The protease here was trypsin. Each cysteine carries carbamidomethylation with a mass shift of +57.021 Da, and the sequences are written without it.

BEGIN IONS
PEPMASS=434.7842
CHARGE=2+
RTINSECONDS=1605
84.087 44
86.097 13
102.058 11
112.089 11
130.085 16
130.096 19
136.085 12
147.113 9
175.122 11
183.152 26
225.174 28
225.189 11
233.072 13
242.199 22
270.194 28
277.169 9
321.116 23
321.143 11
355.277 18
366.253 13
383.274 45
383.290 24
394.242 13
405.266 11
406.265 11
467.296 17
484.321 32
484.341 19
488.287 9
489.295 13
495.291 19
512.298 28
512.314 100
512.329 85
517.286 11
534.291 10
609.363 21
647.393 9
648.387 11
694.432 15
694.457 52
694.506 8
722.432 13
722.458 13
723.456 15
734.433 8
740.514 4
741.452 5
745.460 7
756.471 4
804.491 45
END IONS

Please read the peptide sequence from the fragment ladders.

The neutral mass is 867.554 Da for the 2+ precursor at m/z 434.7842.

b ladder, starting at 1.007 for a proton, read from the N-terminus:
b2 270.194: +269.187 = possibly L/I + R
b3 383.274: +113.080 = L/I
b4 512.314: +129.040 = E
b5 609.363: +97.049 = P
b6 722.458: +113.095 = L/I
Taking water and the last b ion from MH+ leaves 128.09 = K

These steps get as far as [269.187 Da]LEPLK, leaving the gaps open. I and L are not distinguished.

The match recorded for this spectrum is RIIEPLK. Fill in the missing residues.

Gap 269.187 -> RI (269.185)
Whole peptide: calculated 867.554 Da, measured 867.554.

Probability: 85%
Ions assigned: 86.097 (imm. L/I); 130.085 (y1-NH3); 147.113 (y1); 242.199 (a2); 270.194 (b2); 355.277 (a3); 366.253 (b3-NH3); 383.274 (b3); 484.321 (a4); 495.291 (b4-NH3); 512.314 (b4); 609.363 (b5); 694.457 (y6-H2O); 722.458 (b6)